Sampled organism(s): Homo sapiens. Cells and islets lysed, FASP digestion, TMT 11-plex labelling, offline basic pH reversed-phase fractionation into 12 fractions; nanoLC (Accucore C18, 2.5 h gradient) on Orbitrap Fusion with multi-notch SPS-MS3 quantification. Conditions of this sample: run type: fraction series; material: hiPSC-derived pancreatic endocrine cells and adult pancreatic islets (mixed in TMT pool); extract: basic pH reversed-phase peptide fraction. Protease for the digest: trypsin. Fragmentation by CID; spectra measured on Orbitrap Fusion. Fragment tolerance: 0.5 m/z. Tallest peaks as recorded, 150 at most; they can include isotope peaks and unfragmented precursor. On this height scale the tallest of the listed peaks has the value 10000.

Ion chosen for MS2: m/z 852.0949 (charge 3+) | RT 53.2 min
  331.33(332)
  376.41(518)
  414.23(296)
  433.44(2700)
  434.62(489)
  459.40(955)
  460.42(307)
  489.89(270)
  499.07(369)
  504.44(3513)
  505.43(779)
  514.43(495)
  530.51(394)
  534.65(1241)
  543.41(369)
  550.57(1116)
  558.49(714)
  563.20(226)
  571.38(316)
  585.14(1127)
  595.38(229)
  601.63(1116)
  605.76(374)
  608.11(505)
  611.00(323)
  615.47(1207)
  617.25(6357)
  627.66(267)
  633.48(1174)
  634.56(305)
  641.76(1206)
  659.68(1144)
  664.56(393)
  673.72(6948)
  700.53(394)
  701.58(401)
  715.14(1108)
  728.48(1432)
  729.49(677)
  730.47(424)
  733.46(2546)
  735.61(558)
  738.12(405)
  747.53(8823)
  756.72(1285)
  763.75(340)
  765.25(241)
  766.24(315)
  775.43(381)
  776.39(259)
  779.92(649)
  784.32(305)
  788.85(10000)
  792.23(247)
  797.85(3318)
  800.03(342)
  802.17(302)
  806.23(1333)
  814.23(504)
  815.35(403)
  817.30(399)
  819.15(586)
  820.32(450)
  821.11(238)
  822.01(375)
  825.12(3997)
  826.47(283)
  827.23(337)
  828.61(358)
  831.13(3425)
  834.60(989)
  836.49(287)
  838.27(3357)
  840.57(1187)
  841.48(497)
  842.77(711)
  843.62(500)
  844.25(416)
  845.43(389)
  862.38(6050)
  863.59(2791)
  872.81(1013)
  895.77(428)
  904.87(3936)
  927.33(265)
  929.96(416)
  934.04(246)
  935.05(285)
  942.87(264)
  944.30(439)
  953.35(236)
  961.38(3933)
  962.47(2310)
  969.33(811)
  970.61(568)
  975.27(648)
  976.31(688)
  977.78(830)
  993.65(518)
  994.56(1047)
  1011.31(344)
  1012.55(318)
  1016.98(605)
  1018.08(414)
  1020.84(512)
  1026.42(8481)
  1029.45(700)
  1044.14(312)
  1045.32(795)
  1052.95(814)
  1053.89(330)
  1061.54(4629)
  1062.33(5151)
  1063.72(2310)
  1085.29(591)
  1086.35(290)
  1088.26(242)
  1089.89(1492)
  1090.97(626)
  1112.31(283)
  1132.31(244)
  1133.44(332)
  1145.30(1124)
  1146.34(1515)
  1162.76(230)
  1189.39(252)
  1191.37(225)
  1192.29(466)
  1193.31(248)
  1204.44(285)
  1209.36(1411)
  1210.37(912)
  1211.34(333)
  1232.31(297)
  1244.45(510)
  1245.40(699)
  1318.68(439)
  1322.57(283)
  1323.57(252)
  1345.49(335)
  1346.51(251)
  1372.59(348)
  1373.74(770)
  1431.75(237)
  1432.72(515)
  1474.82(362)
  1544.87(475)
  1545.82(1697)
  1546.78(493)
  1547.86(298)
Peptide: (tmt)-M(ox)HSPQTSAM(ox)LFTVDNEAGK(tmt)
How sure: 99%
Modified residues: a TMT 6/10/11-plex tag on the N-terminus, oxidation on M1, oxidation on M9 and a TMT 6/10/11-plex tag on K19
Formula: C103[13C]8H178N26[15N]2O36S2
Precursor mass error: +0.8 ppm
Share of listed intensity explained: 44%
Bonds covered: 12 of 18
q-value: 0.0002
Source protein: Alanine--tRNA ligase, cytoplasmic (AARS1, P49588)
Organism: Homo sapiens
Measured neutral mass: 2553.263 Da
Order not fixed by the main ion series: M1-S3, P4-Q5, S7-M9, G18-K19
Ion assignments: 433.44 -> y2 | 504.44 -> y3 | 633.48 -> y4 | 747.53 -> y5 | 862.38 -> y6 | 1062.33 -> y8 | 1209.36 -> y9 | 1322.57 -> y10 | 977.78 -> y16++ | 826.47 -> b5 | 927.33 -> b6 | 617.25 -> b9++ | 1345.49 -> b10 | 673.72 -> b10++ | 797.85 -> b12++ | 904.87 -> b14++ | 1026.42 -> b16++ | 1061.54 -> b17++ | 961.38 -> y7 or b15++ | 1052.95 -> b17-NH3++ or b17-H2O++ | 1089.89 -> b18++ or y18++ | 434.62 -> y2 isotope | 505.43 -> y3 isotope | 634.56 -> y4 isotope | 1210.37 -> y9 isotope | 1323.57 -> y10 isotope | 1346.51 -> b10 isotope